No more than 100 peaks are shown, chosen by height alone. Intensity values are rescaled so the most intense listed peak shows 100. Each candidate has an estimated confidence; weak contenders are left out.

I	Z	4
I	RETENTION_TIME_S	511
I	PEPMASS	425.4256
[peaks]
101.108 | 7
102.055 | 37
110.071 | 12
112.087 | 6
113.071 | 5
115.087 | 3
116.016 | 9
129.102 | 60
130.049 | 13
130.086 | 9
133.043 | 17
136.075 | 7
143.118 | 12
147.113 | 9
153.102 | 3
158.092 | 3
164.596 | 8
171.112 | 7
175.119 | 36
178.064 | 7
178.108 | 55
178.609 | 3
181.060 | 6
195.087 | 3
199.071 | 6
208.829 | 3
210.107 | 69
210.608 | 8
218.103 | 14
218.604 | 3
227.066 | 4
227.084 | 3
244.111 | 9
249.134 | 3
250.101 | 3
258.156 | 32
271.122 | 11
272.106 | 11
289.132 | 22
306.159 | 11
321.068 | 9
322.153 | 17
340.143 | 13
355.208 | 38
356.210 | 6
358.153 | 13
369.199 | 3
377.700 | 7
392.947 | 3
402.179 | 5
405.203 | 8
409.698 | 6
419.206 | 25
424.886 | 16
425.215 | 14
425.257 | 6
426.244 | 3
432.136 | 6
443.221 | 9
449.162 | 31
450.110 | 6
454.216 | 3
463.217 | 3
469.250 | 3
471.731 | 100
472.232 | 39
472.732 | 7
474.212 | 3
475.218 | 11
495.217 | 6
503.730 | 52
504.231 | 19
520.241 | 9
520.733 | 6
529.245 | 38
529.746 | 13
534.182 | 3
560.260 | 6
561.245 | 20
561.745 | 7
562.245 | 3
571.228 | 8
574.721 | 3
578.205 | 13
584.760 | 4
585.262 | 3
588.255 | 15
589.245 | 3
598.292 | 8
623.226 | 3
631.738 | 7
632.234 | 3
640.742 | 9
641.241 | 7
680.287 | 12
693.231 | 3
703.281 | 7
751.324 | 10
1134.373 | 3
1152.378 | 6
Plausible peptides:
  KC[+57.0215]C[+57.0215]EDGMRENPM[+15.9949]R | 0.99
Modifications: carbamidomethylation on C2, carbamidomethylation on C3 and oxidation on M12 | Calculated mass: 1697.6742 Da | Error: -0.5 ppm | Share of listed intensity explained: 67% | Cleavages seen: 9 of 12 | Protein match: Complement C3 (C3, P01024) | Protein positions: 692-704 | Measured neutral mass: 1697.673 Da
Annotated peaks:
a1: 101.108
immonium E: 102.055
immonium R-NH3: 112.087
immonium C(cam): 133.043
y1-NH3: 158.092
y1: 175.119
y3-CH4SO++: 178.108
y3-CH4SO++ 13C: 178.609
y3++: 210.107
y3++ 13C: 210.608
y2-CH4SO: 258.156
b2-H2O: 271.122
b2-NH3: 272.106
b2: 289.132
y2: 322.153
y3-CH4SO: 355.208
y3-CH4SO 13C: 356.210
y6-CH4SO++: 377.700
y3-NH3: 402.179
y6++: 409.698
y3: 419.206
b3-NH3: 432.136
y7-CH4SO++: 443.221
b3: 449.162
internal C[+57.0215]C[+57.0215]E: 450.110
y4-CH4SO: 469.250
y8-CH4SO++: 471.731
y8-CH4SO++ 13C: 472.232
y8-CH4SO++ 13C2: 472.732
internal GMRE: 474.212
y7++: 475.218
y8-NH3++: 495.217
y8++: 503.730
y8++ 13C: 504.231
y9-CH4SO++: 529.245
y9-CH4SO++ 13C: 529.746
y9++: 561.245
y9++ 13C: 561.745
y9++ 13C2: 562.245
b9-H2O++: 574.721
b4: 578.205
y5-CH4SO: 598.292
b10-H2O++: 631.738
b10-H2O++ 13C: 632.234
b10++: 640.742
b10++ 13C: 641.241
b5: 693.231

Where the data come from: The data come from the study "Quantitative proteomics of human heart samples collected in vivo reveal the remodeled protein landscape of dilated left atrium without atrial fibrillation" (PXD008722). Taxonomy: Homo sapiens. Recorded for this sample: material: right atrium biopsy; clinical group: mitral valve regurgitation; fraction: 12. Proteins were digested with trypsin. These are HCD spectra acquired on Q Exactive.